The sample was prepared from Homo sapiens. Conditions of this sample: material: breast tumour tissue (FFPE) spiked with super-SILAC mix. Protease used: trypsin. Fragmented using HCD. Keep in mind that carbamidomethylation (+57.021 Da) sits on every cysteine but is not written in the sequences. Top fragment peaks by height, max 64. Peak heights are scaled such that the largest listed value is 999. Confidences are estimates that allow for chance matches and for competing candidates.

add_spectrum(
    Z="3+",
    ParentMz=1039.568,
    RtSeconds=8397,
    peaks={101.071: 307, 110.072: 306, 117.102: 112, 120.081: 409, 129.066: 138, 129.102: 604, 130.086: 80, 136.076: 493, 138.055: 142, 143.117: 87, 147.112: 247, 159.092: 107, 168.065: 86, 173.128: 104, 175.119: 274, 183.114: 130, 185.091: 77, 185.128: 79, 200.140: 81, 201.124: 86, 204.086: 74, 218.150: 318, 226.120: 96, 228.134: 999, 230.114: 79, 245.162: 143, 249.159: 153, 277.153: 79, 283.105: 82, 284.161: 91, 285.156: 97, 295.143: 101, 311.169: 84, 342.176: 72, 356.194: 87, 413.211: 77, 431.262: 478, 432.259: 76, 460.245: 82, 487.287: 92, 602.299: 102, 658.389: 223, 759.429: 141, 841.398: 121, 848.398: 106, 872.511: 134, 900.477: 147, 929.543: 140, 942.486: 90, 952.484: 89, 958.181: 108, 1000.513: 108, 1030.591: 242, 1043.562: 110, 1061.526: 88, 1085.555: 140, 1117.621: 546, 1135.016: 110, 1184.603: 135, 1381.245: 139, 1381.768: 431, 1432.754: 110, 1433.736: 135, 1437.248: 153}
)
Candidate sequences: {"GAVQGGLDTSKAVLTGTKDTVSTGLTGAVNVAK": "secure"}
Molecular formula: C132H230N38O48
Bonds covered: 16 of 32
Source protein: Perilipin-4 (PLIN4, Q96Q06)
Protein positions: 152-184
Organism: Homo sapiens
Measured neutral mass: 3115.682 Da
Residues the ladder does not order: G1-A2, G6-A12, V13-K18, T20-V21, G27-V29, N30-V31
Interpreted peaks: 147.11 = y(1), 218.15 = y(2), 431.26 = y(4), 658.39 = y(7), 759.43 = y(8), 872.51 = y(9), 929.54 = y(10), 1030.59 = y(11), 1117.62 = y(12), 1432.75 = y(15), 1381.25 = y(29)(2+), 129.07 = b(2), 228.13 = b(3), 356.19 = b(4), 413.21 = b(5), 1085.56 = b(12), 900.48 = b(19)(2+), 129.10 = y(1)-H2O, 130.09 = y(1)-NH3, 201.12 = y(2)-NH3, 1043.56 = y(22)-NH3(2+), 942.49 = b(20)-NH3(2+), 101.07 = a(2), 200.14 = a(3), 230.11 = int(TGA), 285.16 = int(VQG), 342.18 = int(VQGG)